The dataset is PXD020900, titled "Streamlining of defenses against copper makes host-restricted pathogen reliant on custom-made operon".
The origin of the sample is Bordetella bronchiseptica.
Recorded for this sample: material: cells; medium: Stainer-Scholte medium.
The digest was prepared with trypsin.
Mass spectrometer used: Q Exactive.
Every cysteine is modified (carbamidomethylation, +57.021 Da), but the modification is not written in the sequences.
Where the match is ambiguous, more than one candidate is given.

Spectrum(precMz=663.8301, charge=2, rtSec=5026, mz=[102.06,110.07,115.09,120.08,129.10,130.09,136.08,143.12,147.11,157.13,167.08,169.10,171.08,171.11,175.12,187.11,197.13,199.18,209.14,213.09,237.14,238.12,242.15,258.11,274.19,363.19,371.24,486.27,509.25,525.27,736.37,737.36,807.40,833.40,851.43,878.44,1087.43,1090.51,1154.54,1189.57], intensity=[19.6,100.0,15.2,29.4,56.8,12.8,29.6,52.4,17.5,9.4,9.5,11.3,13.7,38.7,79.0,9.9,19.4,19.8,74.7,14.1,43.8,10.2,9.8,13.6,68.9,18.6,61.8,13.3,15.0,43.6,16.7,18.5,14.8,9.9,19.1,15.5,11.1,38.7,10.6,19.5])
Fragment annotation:
* 175.12 = y1
* 274.19 = y2
* 371.24 = y3
* 486.27 = y4
* 1090.51 = y10
* 1189.57 = y11
* 237.14 = b2
* 209.14 = a2
* 197.13 = PV internal
* 213.09 = DP internal
* 258.11 = GEA internal
* 102.06 = imm(E)
* 110.07 = imm(H)
* 120.08 = imm(F)
Match: HVGEAFAEDPVR (confidence 90%)
Modifications: none
Monoisotopic mass: 1325.6364 Da
Share of listed intensity explained: 54%
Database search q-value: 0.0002
Protein match: CCA-adding enzyme (cca, Q7U391)
Protein positions: 134-145
Protein's organism: Bordetella bronchiseptica
Precursor neutral mass: 1325.646 Da
Stretches of unproven order: G3-E8